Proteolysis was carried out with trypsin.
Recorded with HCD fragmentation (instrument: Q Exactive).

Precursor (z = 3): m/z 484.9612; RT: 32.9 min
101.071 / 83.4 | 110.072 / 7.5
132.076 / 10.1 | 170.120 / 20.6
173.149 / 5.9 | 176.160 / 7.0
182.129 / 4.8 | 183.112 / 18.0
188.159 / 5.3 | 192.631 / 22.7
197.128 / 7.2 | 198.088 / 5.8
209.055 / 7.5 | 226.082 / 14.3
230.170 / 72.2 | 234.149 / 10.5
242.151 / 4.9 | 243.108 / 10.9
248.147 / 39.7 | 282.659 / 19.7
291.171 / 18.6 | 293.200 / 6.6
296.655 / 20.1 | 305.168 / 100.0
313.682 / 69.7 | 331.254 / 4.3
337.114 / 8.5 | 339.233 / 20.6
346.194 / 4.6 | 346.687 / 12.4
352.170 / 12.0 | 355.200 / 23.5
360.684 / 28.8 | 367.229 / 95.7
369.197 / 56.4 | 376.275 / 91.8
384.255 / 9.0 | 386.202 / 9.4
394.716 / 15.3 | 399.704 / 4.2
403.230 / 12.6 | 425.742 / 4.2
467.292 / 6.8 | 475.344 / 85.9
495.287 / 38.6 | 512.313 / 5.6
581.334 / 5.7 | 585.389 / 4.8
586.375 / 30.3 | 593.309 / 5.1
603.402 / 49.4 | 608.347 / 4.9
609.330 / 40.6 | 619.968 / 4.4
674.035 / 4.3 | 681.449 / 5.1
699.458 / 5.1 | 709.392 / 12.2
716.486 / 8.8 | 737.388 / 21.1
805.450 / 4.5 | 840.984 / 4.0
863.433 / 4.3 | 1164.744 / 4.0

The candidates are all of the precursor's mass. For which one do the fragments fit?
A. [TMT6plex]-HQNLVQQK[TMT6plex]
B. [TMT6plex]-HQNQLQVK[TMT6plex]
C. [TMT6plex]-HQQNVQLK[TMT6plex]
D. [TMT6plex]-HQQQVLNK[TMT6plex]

B ([TMT6plex]-HQNQLQVK[TMT6plex]). The b and y ion matches total 6 for A, 12 for B, 7 for C and 6 for D.

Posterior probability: 0.99
Annotated peaks: y1 = 376.28, y2 = 475.34, y3 = 603.40, y4 = 716.49, b1 = 367.23, b2 = 495.29, b2²⁺ = 248.15, b3 = 609.33, b3²⁺ = 305.17, b4 = 737.39, b4²⁺ = 369.20, b5²⁺ = 425.74, y3-H2O = 585.39, y3-NH3 = 586.38, y4-NH3 = 699.46, b3-NH3²⁺ = 296.66, b4-NH3²⁺ = 360.68, a1 = 339.23, a2 = 467.29, a3 = 581.33, a4 = 709.39, internal-QL = 242.15, internal-QN = 243.11, imm. Q = 101.07, imm. H = 110.07, intact tag = 230.17